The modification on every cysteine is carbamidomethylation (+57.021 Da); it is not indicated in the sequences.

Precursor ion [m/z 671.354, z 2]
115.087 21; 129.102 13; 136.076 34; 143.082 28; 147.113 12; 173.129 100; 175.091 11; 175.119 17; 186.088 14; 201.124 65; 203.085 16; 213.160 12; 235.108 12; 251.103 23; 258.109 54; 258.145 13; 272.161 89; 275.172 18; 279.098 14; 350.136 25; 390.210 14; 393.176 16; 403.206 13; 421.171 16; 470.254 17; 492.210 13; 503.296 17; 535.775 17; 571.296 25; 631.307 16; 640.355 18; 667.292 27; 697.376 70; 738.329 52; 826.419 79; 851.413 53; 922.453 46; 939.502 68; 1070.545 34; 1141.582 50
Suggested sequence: SIAMLEGHLNTR
Estimated confidence: almost certain, 99%
Mods: none | Elemental formula: C56H96N18O18S | Theoretical neutral mass: 1340.6871 Da | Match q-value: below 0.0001 | Measured neutral mass: 1340.693 Da
Fragment matches:
| m/z | ion |
|---|---|
| 175.119 | y1 |
| 390.210 | y3 |
| 503.296 | y4 |
| 640.355 | y5 |
| 697.376 | y6 |
| 826.419 | y7 |
| 939.502 | y8 |
| 470.254 | y8²⁺ |
| 1070.545 | y9 |
| 535.775 | y9²⁺ |
| 1141.582 | y10 |
| 571.296 | y10²⁺ |
| 201.124 | b2 |
| 272.161 | b3 |
| 403.206 | b4 |
| 173.129 | a2 |
| 175.091 | int. AM-CO |
| 203.085 | int. AM |

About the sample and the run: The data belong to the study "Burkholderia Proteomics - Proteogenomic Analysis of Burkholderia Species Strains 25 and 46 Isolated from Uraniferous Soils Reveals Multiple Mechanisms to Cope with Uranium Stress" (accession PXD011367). Source organism: Burkholderia sp. H5.7(2011). Experimental condition: strain: SRS-46; genome: SAMN08567954; material: cells; treatment: untreated (no uranium); dose: 0 µM uranium; time: 1 day; medium: 4 M medium with 0.04% yeast extract. Enzymatic digestion was performed using trypsin. For these measurements the instrument was Q Exactive.